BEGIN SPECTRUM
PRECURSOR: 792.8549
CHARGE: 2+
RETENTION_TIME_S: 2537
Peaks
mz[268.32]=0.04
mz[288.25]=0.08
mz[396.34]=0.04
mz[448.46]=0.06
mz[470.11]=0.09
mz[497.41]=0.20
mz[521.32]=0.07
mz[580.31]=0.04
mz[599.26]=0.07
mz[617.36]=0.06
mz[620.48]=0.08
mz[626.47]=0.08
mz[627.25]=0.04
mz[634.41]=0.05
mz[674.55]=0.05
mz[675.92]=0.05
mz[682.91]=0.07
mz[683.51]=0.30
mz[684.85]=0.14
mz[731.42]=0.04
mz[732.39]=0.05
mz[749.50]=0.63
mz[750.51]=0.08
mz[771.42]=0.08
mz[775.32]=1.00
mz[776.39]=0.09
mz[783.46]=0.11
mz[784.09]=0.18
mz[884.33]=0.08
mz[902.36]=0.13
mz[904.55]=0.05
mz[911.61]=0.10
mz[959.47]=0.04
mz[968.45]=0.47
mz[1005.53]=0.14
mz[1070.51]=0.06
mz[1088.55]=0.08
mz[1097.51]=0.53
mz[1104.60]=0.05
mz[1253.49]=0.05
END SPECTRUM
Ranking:
1) SEDGVEGDLGETQSR[Label:13C(6)] (near certain)
PTMs: a heavy SILAC label on R15
Formula: C55[13C]6H99N19O30
Precursor error: -3.4 ppm
Share of listed intensity explained: 62%
Taxon: Mus musculus
Observed mass: 1583.695 Da
Fragment annotation: y14++ 749.50; y10+ 1097.51; y9+ 968.45; y6+ 683.51; y4+ 497.41; parent-H2O++ 784.09; y13++ 684.85; b9+ 902.36; y8+ 911.61; b5-H2O+ 470.11; b9-H2O+ 884.33; y5+ 626.47; b11+ 1088.55; b8-H2O+ 771.42; b6-H2O+ 599.26; b11-H2O+ 1070.51; b6+ 617.36; y13-H2O++ 675.92; b7+ 674.55; b10+ 959.47; y2+ 268.32; y3+ 396.34

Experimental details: The material is from Mus musculus. Conditions of this sample: strain: TtT/GF; material: cultured cells; silac mix: vehicle (light) and TGFβ (heavy); fraction: fraction 1. Enzyme used for proteolysis: trypsin. Acquisition was done on LTQ Orbitrap. The fragment scans are low resolution (about ±0.5 m/z).